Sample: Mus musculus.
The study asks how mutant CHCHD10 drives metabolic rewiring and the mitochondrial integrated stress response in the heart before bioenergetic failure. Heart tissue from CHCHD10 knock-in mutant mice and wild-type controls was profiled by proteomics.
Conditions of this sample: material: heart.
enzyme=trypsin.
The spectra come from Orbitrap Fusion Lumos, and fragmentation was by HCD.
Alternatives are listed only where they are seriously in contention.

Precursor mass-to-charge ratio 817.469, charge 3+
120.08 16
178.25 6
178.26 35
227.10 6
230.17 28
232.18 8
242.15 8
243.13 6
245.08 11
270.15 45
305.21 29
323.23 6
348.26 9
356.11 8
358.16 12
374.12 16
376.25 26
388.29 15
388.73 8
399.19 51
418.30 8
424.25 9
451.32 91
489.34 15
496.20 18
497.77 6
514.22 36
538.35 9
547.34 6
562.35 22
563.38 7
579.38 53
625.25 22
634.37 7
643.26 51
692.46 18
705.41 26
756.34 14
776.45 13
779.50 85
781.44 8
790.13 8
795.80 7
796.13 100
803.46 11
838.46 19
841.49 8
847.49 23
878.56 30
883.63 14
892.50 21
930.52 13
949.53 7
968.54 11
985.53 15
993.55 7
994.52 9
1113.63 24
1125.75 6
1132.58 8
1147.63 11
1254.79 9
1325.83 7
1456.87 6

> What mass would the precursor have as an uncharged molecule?
The expression (m/z − 1.00728) × 3 evaluates to 2449.385 Da.

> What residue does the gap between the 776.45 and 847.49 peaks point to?
A difference of 71.04 is observed; it matches alanine (A), residue mass 71.04.

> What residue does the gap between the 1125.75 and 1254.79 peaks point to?
Observed 129.04, residue mass 129.04, matched to glutamate (E).

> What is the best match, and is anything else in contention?
(tmtpro)-AITDAAM(ox)MAEELK(tmtpro)K(tmtpro) 0.99

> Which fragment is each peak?
451.32 y1+, 883.63 y2+, 1125.75 y4+, 563.38 y4++, 1254.79 y5+, 1325.83 y6+, 1456.87 y7+, 376.25 b1+, 489.34 b2+, 705.41 b4+, 776.45 b5+, 847.49 b6+, 994.52 b7+, 930.52 b7-CH4SO+, 348.26 a1+, 796.13 p-CH4SO+++, 305.21 cleaved tag
Probably co-isolated: (tmtpro)-LTDFGFC(cam)AQITPEQSK(tmtpro), 3+, precursor 817.43. Ions: 538.35 y2+, 634.37 b3+, 781.44 b4+, 838.46 b5+, 892.50 y5+, 985.53 b6+, 993.55 y6+